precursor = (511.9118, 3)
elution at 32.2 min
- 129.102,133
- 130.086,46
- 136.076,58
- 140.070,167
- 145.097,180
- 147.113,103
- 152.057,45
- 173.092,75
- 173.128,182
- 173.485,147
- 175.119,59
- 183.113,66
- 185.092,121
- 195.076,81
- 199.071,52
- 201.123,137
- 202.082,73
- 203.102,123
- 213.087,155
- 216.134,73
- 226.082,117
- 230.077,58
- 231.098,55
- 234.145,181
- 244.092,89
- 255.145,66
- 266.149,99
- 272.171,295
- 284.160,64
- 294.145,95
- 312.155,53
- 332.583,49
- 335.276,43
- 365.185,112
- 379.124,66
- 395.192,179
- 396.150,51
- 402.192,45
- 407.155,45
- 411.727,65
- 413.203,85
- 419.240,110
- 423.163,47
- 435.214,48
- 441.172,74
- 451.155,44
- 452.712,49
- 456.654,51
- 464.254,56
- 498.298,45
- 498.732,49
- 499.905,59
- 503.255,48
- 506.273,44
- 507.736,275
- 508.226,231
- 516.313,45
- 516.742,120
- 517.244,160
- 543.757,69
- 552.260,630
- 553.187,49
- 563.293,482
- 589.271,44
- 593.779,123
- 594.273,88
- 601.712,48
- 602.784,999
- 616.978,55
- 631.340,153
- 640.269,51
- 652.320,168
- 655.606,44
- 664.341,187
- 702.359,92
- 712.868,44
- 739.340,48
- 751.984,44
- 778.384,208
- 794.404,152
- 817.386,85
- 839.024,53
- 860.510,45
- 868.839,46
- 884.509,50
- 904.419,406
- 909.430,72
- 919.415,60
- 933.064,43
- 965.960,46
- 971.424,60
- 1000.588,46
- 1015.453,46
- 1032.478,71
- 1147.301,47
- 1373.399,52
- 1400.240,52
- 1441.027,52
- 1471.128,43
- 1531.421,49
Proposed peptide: ETVTAQSDHTVMSK
P(correct): 0.99
Elemental formula: C62H104N18O25S; Calculated monoisotopic mass: 1532.7141 Da; Matched intensity: 50%; Protein match: Elongation factor Tu, chloroplastic (CHLRE_12g516200v5, A8JHX9); Position in protein: 568-581; Stretches of unproven order: E1-T2, H9-T10
Fragment matches: y_1 at 147.11 | y_2 at 234.15 | y_3 at 365.19 | y_4 at 464.25 | y_6 at 702.36 | y_7 at 817.39 | y_8 at 904.42 | y_8++ at 452.71 | y_9 at 1032.48 | y_9++ at 516.74 | y_10++ at 552.26 | y_11++ at 602.78 | y_11+++ at 402.19 | y_12++ at 652.32 | y_12+++ at 435.21 | b_2 at 231.10 | y_1-H2O at 129.10 | y_1-NH3 at 130.09 | y_2-H2O at 216.13 | y_9-NH3 at 1015.45 | y_9-H2O++ at 507.74 | y_9-NH3++ at 508.23 | y_11-H2O++ at 593.78 | y_11-NH3++ at 594.27 | b_2-H2O at 213.09 | b_3-H2O at 312.16 | b_4-H2O at 413.20 | a_2 at 203.10 | int. TA-CO at 145.10 | int. TA at 173.09 | int. TV-CO at 173.13 | int. TV-H2O at 183.11 | int. TV at 201.12 | int. SDHT at 441.17

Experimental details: The sample is from Chlamydomonas reinhardtii. Soluble secretome of mating Chlamydomonas reinhardtii gametes (plus and minus mixed) was analysed to find proteases and cleaved extracellular matrix proteins such as pherophorins. Proteins were fractionated by SDS-PAGE gel slices and identified by LC-MS/MS. Runs are replicate secretome preparations without a comparison between conditions. The sample: material: soluble secretome of mating gametes; extract: SDS-PAGE gel slice, tryptic digest. The peptides come from proteins digested with trypsin. Instrument: Orbitrap Fusion.